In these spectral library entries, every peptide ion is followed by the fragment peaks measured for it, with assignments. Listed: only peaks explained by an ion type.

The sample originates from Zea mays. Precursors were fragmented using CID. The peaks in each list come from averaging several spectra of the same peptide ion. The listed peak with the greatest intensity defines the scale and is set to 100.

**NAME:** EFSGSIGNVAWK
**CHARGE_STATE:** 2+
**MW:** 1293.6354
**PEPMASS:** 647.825
m/z	Abundance	ion
249.12	10	a2
333.19	23	y2
403.15	9	b4-H2O
404.21	10	y3
500.75	10	y10-H2O^2
503.29	9	y4
639.29	10	parent-NH3^2
674.35	100	y6
787.44	34	y7
874.47	37	y8
931.48	32	y9
932.48	33	y9 13C
1000.51	8	y10-H2O
1018.52	54	y10
1165.60	8	y11
//
Reliability: very strong